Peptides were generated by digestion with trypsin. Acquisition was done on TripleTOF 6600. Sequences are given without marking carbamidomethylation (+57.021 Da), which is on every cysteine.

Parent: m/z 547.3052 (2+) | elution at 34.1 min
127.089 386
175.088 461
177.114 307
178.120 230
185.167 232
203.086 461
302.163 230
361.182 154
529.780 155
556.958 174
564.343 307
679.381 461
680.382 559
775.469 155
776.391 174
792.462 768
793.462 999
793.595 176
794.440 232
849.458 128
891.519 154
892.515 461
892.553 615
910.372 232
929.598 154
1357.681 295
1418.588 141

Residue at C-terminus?
It is arginine (R).

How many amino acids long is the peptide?
A total of 9 residues.

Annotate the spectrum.
mz,ion
792.462,y6
175.088,a2
203.086,b2
679.381,y5
564.343,y4
891.519,y7

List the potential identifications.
{"AMVLDYILR": "99%"}

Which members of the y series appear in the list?
y4, y5, y6 and y7.

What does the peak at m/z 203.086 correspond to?
You are looking at b2 at m/z 203.086, which corresponds to the first 2 residues (AM), charge 1+.

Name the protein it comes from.
Anoctamin (T265_13598, A0A074ZRE3), residues 331 to 339 (not unique: other genes encoding it, 1).

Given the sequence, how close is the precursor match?
Compared with the calculated m/z (547.3074), the error amounts to -3.9 ppm.